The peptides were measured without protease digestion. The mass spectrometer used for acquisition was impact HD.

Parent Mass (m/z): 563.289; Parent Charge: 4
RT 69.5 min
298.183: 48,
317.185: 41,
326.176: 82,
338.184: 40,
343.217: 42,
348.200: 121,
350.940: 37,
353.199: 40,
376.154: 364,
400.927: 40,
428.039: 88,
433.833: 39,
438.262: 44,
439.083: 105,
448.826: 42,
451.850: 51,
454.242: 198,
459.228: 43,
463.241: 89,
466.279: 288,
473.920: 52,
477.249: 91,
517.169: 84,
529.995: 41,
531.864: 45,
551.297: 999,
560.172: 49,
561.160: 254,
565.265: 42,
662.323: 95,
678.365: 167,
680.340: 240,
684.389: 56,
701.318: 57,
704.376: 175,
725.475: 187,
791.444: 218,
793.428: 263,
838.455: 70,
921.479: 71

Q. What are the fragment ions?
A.
y5: 551.297
internal-PYD: 376.154
b4: 466.279
y7: 793.428
y6: 680.340
b7: 791.444
y4: 454.242
b6: 678.365
y6-18: 662.323
internal-LEPH: 477.249
y9: 921.479
internal-PDLPYD: 701.318
y3: 317.185
internal-HSL: 338.184
b3: 353.199

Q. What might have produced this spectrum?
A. KHSLPDLPYDYGALEPHINA, 99%

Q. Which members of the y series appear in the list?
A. y3, y4, y5, y6, y7 and y9.

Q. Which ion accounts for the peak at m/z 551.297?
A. The peak at m/z 551.297 is y5: the last 5 residues (PHINA), charge 1+.

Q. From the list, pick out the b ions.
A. b3, b4, b6 and b7.